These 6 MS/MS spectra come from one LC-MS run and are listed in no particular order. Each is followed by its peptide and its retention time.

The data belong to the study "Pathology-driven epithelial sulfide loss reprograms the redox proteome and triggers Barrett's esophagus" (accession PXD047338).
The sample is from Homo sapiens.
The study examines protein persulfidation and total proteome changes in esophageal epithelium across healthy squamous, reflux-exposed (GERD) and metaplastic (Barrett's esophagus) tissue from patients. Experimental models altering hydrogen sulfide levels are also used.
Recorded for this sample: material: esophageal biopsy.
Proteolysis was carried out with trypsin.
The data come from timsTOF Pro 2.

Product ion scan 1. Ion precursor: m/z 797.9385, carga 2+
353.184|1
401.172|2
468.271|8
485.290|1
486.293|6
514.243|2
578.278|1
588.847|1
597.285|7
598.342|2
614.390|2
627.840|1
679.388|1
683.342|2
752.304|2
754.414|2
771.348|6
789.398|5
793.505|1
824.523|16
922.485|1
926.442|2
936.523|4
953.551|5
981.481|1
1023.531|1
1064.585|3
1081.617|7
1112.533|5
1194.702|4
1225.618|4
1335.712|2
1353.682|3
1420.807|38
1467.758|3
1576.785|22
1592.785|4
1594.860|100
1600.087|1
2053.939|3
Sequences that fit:
#1 SSPEIQEPIKPLEK (near certain, 99%)
Interpreted peaks: b4 (401.172) | y4-H2O (468.271) | y4 (486.293) | b5 (514.243) | y10-H2O++ (588.847) | PEIQE internal (597.285) | y5 (614.390) | y13++ (754.414) | b7 (771.348) | y7 (824.523) | y8-NH3 (936.523) | y8 (953.551) | b9 (981.481) | y9-NH3 (1064.585) | y9 (1081.617) | y10 (1194.702) | y12 (1420.807) | parent (1594.860)
tR = 52.8 min

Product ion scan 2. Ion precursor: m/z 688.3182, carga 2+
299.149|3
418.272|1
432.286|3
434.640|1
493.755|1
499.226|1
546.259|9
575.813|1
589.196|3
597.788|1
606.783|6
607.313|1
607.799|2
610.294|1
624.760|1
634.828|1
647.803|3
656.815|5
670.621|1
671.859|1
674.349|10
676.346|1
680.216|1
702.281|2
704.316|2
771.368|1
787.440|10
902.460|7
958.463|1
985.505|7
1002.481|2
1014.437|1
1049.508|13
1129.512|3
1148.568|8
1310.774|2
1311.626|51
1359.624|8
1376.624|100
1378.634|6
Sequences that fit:
#1 YYM[Oxidation]DLKENQR (near certain, 99%)
Interpreted peaks: y4 (546.259) | b4 (589.196) | y9-H2O++ (597.788) | y9++ (606.783) | y5 (674.349) | b5 (702.281) | y6 (787.440) | y7 (902.460) | y8-CH4SO (985.505) | y8 (1049.508) | y9-CH4SO (1148.568)
tR = 19.2 min

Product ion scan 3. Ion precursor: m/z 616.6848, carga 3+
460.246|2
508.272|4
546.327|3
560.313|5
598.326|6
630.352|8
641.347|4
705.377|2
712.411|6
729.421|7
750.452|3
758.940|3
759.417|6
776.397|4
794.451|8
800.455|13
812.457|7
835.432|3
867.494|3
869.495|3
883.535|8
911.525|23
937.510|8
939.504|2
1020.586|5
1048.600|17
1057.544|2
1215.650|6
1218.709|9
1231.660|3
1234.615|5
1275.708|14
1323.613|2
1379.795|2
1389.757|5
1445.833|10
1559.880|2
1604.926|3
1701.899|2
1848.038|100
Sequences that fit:
#1 LRAEQITVHAVGIGAANK (near certain, 99%)
Interpreted peaks: y5 (460.246) | b10++ (560.313) | b5 (598.326) | y7 (630.352) | y8 (729.421) | b15++ (758.940) | b16++ (794.451) | y9 (800.455) | b7 (812.457) | a8 (883.535) | b8 (911.525) | y10 (937.510) | a9 (1020.586) | b9 (1048.600) | b12 (1275.708) | b14 (1445.833) | parent (1848.038)
tR = 54.1 min

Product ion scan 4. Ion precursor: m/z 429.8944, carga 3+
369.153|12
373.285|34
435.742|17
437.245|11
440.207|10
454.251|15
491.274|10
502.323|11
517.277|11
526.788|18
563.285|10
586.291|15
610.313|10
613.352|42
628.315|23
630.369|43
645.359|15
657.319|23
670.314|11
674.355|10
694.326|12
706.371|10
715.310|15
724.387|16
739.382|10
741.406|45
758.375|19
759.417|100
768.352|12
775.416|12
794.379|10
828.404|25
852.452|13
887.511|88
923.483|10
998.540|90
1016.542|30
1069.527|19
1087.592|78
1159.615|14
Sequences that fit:
#1 EAAEKEQELLK (near certain, 99%)
Interpreted peaks: y3 (373.285) | y7-NH3++ (435.742) | y4 (502.323) | y5-NH3 (613.352) | y5 (630.369) | y6-H2O (741.406) | y6 (759.417) | b7-H2O (768.352) | y7 (887.511) | y8-H2O (998.540) | y8 (1016.542) | y9 (1087.592)
tR = 25.8 min

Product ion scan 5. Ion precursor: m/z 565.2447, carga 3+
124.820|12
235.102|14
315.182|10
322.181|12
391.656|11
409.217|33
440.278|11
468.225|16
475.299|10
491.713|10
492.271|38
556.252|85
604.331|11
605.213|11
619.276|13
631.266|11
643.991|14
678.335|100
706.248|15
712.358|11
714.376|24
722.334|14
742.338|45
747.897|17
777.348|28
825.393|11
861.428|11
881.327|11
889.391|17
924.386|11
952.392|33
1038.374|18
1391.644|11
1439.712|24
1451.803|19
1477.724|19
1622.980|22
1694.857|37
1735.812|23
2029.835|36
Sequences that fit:
#1 VKM[Oxidation]EDGEFWM[Oxidation]SFR (near certain, 99%)
Interpreted peaks: y2 (322.181) | y3 (409.217) | y4 (556.252) | b5 (619.276) | y5-CH4SO (678.335) | y5 (742.338) | y6 (889.391) | b8 (952.392)
tR = 69.0 min

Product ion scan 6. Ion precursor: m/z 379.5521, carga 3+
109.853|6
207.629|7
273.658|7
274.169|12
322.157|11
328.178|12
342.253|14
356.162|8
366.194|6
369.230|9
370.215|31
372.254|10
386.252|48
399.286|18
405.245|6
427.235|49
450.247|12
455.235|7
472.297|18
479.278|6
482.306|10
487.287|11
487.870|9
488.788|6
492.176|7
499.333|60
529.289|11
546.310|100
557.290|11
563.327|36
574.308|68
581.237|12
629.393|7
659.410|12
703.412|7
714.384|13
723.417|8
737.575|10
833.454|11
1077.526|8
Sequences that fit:
#1 VRNGFLM[Oxidation]RK (very likely, 90%)
Interpreted peaks: y4-NH3++ (273.658) | b3 (370.215) | b4 (427.235) | y3 (450.247) | y4-CH4SO (499.333) | y4-NH3 (546.310) | y4 (563.327) | b5 (574.308) | y6-CH4SO (703.412)
tR = 15.1 min